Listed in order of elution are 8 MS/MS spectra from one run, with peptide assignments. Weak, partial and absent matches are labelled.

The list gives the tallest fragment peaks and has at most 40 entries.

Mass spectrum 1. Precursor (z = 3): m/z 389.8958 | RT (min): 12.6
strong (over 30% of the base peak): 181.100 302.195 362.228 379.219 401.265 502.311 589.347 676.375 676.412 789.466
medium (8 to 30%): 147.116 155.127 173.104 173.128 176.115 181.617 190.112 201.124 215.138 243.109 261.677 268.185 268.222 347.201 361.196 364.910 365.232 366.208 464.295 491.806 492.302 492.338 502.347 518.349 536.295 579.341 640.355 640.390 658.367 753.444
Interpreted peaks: nothing assigned
Peptide call: no peptide assigned

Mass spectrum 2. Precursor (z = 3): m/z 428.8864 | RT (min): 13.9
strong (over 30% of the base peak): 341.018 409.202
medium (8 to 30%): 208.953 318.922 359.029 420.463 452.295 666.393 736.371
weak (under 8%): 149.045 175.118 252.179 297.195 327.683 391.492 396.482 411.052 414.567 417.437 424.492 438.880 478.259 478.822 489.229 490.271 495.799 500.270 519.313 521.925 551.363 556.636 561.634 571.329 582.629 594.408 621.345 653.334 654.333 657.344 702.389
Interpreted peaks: 252.18 (y2); 452.30 (y4); 551.36 (y5); 666.39 (y6)
Peptide call: M(ox)K(+8)GDYDVTVPK(+8)
Probability: 0.55

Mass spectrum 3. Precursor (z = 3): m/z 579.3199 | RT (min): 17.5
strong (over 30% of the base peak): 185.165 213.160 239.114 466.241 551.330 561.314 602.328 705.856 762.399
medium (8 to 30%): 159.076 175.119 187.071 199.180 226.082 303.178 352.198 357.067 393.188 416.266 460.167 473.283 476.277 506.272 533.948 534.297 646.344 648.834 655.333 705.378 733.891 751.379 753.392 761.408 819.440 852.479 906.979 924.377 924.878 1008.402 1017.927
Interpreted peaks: nothing assigned
Peptide call: none found

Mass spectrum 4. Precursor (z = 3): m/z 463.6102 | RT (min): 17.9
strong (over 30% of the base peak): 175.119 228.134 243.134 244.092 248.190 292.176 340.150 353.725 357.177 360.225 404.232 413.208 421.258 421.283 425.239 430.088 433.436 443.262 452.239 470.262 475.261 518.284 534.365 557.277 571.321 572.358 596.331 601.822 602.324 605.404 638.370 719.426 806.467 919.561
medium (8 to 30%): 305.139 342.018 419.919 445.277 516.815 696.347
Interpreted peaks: nothing assigned
Peptide call: unassigned

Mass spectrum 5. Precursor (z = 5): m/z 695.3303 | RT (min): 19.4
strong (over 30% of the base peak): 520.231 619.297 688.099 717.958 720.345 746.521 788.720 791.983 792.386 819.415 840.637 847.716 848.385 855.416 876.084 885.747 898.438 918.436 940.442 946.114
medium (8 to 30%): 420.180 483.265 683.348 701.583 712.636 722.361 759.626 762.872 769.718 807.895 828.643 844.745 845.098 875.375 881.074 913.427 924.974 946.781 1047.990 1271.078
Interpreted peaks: 520.23 (y4); 619.30 (y5); 720.35 (y6); 769.72 (y20+++); 819.42 (y7); 847.72 (b22+++); 875.38 (b8); 1271.08 (b22++)
Peptide call: HGMTLTSM(ox)YQNSNIQIHHYPNGIVTVNC(cam)AR
Probability: 0.50
Competing matches: HGM(ox)TLTSMYQNSNIQIHHYPNGIVTVNC(cam)AR (confidence 0.35)
The fragments leave the site open.

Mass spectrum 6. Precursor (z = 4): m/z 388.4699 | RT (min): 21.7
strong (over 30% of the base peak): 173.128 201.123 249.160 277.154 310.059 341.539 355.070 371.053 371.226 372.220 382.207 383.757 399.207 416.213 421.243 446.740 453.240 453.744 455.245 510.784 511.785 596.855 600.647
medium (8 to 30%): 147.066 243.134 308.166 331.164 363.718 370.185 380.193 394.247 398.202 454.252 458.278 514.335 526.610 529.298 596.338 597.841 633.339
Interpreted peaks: 173.13 (a2); 201.12 (b2); 398.20 (b5-H2O); 416.21 (b5); 455.25 (y7++); 511.79 (y8++); 529.30 (b6); 633.34 (y5)
Peptide call: LSSAGLIYLHFGHK(+8)
Probability: 0.65

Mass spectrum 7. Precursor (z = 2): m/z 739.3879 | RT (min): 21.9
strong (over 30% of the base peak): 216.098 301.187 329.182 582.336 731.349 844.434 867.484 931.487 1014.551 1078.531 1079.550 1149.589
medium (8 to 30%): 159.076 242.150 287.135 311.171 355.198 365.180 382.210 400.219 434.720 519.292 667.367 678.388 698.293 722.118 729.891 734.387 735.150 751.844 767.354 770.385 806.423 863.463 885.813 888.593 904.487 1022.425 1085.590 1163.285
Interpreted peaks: 159.08 (b2); 216.10 (b3); 242.15 (int. AGL); 301.19 (a4); 311.17 (b4-H2O); 329.18 (b4); 382.21 (b5-H2O); 400.22 (b5); 667.37 (y6-CH4SO); 867.48 (y8-CH4SO); 931.49 (y8); 1014.55 (y9-CH4SO); 1085.59 (y10-CH4SO); 1149.59 (y10)
Peptide call: SAGLAFSLYQAM(ox)AK(+4)
Probability: 0.70

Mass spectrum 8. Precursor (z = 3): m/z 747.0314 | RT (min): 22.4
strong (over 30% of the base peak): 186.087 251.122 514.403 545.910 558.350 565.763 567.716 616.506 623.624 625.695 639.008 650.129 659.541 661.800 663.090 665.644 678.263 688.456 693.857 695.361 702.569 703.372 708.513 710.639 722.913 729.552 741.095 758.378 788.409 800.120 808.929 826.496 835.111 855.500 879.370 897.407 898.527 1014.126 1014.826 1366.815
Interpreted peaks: 695.36 (y6)
Peptide call: QAFQIGSPWR(+10)TM(ox)DASER(+10)GR(+10)
Probability: 0.45

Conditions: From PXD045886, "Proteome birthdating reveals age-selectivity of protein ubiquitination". The sample was obtained from Homo sapiens. The sample: treatment: vehicle (DMSO). Digested with trypsin. Instrument: Orbitrap Fusion Lumos (fragmentation by HCD).